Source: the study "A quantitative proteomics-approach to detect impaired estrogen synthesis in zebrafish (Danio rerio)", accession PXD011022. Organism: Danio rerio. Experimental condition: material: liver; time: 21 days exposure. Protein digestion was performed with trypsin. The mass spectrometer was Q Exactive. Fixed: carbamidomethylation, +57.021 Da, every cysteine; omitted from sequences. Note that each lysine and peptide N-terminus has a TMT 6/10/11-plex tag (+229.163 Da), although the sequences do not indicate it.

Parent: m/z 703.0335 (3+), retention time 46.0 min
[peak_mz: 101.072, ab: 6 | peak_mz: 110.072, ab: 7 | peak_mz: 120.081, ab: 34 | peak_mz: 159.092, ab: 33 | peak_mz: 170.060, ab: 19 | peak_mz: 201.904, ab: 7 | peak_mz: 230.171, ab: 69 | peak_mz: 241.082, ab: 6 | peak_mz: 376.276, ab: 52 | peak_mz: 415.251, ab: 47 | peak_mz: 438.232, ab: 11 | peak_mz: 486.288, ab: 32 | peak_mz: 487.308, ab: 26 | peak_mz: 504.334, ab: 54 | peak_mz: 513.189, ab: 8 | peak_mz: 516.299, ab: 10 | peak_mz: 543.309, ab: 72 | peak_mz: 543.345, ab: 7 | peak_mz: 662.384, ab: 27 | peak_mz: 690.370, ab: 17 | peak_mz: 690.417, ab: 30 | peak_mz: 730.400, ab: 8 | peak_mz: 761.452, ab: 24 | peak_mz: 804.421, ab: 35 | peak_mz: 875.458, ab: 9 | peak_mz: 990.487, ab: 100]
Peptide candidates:
1. GQAGFNADVQEAWQK (0.99)
Modified residues: only the fixed ones; Molecular formula: C88[13C]8H145N23[15N]2O28; Calculated mass: 2106.0900 Da; Source protein: Hemoglobin subunit beta-1 (ba1, Q90486); Residues: 120-134; Species: Danio rerio; Observed mass: 2106.079 Da; Termini: one end was not made by the enzyme; Order not shown by the fragments: G1-Q2, F5-N6, V9-E11
Peaks accounted for:
101.072	Imm-Q
120.081	Imm-F
159.092	Imm-W
230.171	cleaved tag
376.276	y1+
415.251	b2+
486.288	b3+
487.308	y2-NH3+
504.334	y2+
543.309	b4+
690.417	y3+
761.452	y4+
804.421	b6+
875.458	b7+
990.487	b8+